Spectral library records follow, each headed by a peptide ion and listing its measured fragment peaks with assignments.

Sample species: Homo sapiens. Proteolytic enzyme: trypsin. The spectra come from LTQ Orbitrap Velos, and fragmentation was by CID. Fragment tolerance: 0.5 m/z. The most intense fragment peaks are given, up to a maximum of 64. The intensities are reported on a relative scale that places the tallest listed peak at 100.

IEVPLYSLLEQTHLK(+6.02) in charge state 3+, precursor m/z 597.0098
215.18  5 (a2);
243.21  14 (b2);
244.23  2;
342.39  4 (b3);
343.33  1;
483.35  2;
484.11  2;
516.63  4 (y13 3+);
524.52  1;
539.25  1;
540.23  1;
545.42  1;
546.70  1;
552.50  1;
553.36  1;
553.96  1;
561.48  1;
565.56  2;
566.65  1;
569.56  1;
570.55  1;
573.73  1;
574.67  3;
575.67  3;
578.45  2;
579.43  6 (b10 2+);
580.43  2;
581.52  2;
582.63  2;
585.10  4;
585.79  2;
587.68  7;
588.61  10;
590.81  4;
711.79  3;
712.74  1;
715.79  2;
716.62  1;
723.35  1;
724.75  80 (y12 2+);
725.59  13;
761.59  2;
762.75  1;
764.81  2;
765.63  1;
769.37  1;
772.73  1;
774.29  100 (y13 2+);
775.11  18;
780.74  1;
781.73  7;
782.62  2;
793.80  2;
794.63  1;
819.22  2;
829.84  4;
838.49  13 (y14 2+);
839.27  14;
968.71  1;
1010.55  1
Conf.: confident

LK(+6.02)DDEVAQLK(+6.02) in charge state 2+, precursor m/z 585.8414
248.31  10 (b2);
363.41  6 (b3);
402.39  6;
439.34  6;
440.44  5;
465.41  13 (y4);
470.64  7;
478.38  8 (b4);
486.41  8;
492.69  5;
493.43  15;
520.49  5;
524.54  6;
529.25  37 (y9 2+);
529.88  17;
531.96  17;
534.57  6;
536.00  5;
541.30  40;
542.39  10;
545.45  6;
550.35  6;
552.56  9;
553.59  17;
554.48  7;
556.65  5;
557.48  18;
558.57  16;
560.15  6;
563.70  35;
564.57  21;
565.52  13;
566.57  15;
567.47  100;
568.46  43;
569.43  8;
570.42  6;
573.56  14;
575.68  10;
576.60  97 (precursor-H2O 2+);
577.48  28;
579.03  13;
693.61  15 (y6);
694.53  9;
695.51  7;
699.23  5;
706.51  9 (b6);
750.55  5;
777.58  6 (b7);
786.32  8;
808.60  16 (y7);
809.63  5 (y7 13C);
870.55  6;
871.56  9;
905.60  9 (b8);
906.70  7;
922.67  5;
923.63  96 (y8);
924.63  39 (y8 13C);
925.72  5;
930.60  6;
931.70  5;
1018.67  9 (b9);
1019.63  5 (b9 13C)
Conf.: confident

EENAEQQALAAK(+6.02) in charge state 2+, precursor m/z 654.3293
224.30  12 (y2);
259.22  12 (b2);
295.34  34 (y3);
355.38  19;
360.35  13;
408.45  20 (y4);
426.27  46 (b4-H2O);
461.25  11;
479.41  24 (y5);
525.36  15 (y10 2+);
538.43  11;
539.53  13;
540.52  9;
555.30  20 (b5-H2O);
556.40  9;
573.14  9;
600.68  17;
601.57  13;
607.53  30 (y6);
609.49  21;
610.58  11;
618.56  19;
619.27  13;
621.62  17;
622.72  17;
623.59  8;
625.61  9;
627.70  13;
628.81  49;
631.12  10;
632.30  11;
632.96  9;
633.86  29;
635.47  63;
636.62  67;
637.51  48;
638.22  16;
639.08  9;
640.11  11;
641.45  10;
642.21  11;
644.64  66;
645.68  100 (precursor-H2O 2+);
646.56  12;
735.62  49 (y7);
736.61  14 (y7 13C);
811.42  11 (b7-H2O);
837.93  10;
864.59  56 (y8);
865.59  21 (y8 13C);
882.55  28 (b8-H2O);
883.57  13 (b8-H2O 13C);
935.67  13 (y9);
995.45  27;
996.62  11;
1013.60  16 (b9);
1049.65  19 (y10);
1066.56  23 (b10-H2O);
1067.66  14 (b10-H2O 13C);
1084.54  10 (b10);
1137.54  12 (b11-H2O);
1138.71  11 (b11-H2O 13C);
1155.49  12;
1156.67  8
Conf.: confident

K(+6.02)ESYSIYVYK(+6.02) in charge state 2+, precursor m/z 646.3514
228.34  2;
246.31  6 (b2-H2O);
247.38  3;
264.35  3 (b2);
298.41  3 (y2-H2O);
316.42  15 (y2);
367.32  2;
368.46  3;
386.48  3;
404.52  5;
415.50  5 (y3);
481.49  5;
514.41  3 (b4);
515.49  6;
533.47  3;
547.50  3;
578.51  11 (y4);
579.51  3;
585.05  2;
588.15  2;
601.63  3;
610.56  2;
611.49  2;
613.64  3;
614.64  3;
618.65  7;
619.81  3;
623.64  2;
624.76  4;
627.62  9;
628.73  28;
629.54  7;
631.16  5;
633.87  3;
636.80  14;
637.86  100;
638.51  29;
691.62  4 (y5);
696.63  2 (b6-H2O);
714.53  6 (b6);
715.53  3 (b6 13C);
778.66  13 (y6);
779.64  5 (y6 13C);
849.63  2 (a7);
860.56  2 (b7-NH3);
877.62  8 (b7);
878.61  3 (b7 13C);
936.52  4;
937.58  4;
941.71  10 (y7);
942.69  5 (y7 13C);
958.67  3 (b8-H2O);
959.68  4 (b8-NH3);
976.67  23 (b8);
977.69  11 (b8 13C);
1010.65  3 (y8-H2O);
1027.83  4;
1028.70  49 (y8);
1029.68  25 (y8 13C);
1121.68  2 (b9-H2O);
1139.69  17 (b9);
1140.69  10;
1157.64  62 (y9);
1158.65  34 (y9 13C)
Conf.: confident